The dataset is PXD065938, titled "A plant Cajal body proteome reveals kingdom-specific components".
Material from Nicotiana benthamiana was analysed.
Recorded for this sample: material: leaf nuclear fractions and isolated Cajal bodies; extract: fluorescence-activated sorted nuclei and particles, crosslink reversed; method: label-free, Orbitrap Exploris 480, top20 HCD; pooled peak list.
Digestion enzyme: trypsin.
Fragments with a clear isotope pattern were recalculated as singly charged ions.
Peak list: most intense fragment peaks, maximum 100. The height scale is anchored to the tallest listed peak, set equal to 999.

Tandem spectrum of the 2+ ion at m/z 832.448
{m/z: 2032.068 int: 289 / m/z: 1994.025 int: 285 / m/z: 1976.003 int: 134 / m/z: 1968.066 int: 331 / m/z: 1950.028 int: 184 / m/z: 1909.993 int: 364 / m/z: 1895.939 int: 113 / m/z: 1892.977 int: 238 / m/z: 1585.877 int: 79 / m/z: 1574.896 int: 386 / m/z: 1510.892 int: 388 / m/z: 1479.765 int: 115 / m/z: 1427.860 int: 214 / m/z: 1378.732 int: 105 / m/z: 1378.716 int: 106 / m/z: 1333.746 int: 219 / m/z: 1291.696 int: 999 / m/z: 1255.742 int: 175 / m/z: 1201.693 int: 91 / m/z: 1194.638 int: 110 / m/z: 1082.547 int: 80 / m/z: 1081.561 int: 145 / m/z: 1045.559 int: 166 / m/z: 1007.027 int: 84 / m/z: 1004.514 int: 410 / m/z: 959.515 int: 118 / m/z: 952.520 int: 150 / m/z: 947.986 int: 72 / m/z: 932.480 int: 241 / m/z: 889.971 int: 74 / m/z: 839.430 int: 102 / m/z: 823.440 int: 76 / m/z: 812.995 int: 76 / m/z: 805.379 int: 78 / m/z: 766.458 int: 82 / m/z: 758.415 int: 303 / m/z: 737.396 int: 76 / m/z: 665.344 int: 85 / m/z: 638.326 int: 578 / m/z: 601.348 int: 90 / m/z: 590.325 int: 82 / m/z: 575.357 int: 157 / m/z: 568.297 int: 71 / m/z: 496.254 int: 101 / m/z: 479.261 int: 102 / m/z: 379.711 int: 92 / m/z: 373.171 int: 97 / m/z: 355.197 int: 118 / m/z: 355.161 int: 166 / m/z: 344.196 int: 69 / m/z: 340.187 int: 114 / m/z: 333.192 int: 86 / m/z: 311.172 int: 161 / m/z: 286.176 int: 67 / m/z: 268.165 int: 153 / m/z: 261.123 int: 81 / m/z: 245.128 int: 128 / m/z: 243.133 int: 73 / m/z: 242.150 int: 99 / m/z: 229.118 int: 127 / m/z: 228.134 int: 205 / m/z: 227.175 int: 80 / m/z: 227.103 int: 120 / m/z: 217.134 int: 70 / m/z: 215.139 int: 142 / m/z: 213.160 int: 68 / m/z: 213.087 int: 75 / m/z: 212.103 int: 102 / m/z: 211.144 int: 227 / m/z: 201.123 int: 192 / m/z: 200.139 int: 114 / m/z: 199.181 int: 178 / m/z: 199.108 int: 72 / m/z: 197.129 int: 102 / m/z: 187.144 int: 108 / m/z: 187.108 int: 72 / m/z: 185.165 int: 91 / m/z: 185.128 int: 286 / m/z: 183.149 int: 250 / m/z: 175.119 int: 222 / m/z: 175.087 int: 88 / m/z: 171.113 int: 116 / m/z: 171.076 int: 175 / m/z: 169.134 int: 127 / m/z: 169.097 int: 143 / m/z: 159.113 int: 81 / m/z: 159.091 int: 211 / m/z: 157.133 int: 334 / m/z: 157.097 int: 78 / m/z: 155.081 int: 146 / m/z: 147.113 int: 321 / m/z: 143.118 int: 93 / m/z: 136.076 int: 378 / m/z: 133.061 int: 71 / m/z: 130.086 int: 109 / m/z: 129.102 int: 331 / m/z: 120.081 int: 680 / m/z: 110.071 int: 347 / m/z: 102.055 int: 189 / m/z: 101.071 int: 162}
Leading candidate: ALTSPLEIETLYWK
How sure: very strong
PTMs: none
Monoisotopic mass: 1662.8869 Da
Matched intensity: 27%
Bond coverage: 10 of 13
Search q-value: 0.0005
Measured neutral mass: 1662.881 Da
Stretches of unproven order: A1-L2, E9-L11
Ion assignments: 102.06 -> Imm-E, 129.10 -> y1-H2O, 130.09 -> y1-NH3, 136.08 -> Imm-Y, 147.11 -> y1, 157.13 -> a2, 159.09 -> Imm-W, 185.13 -> b2, 268.17 -> b3-H2O, 286.18 -> b3, 333.19 -> y2, 340.19 -> PLE internal, 355.20 -> b4-H2O, 496.25 -> y3, 823.44 -> parent-H2O^2, 839.43 -> y6, 952.52 -> y7, 1081.56 -> y8, 1194.64 -> y9, 1291.70 -> y10, 1378.73 -> y11, 1479.77 -> y12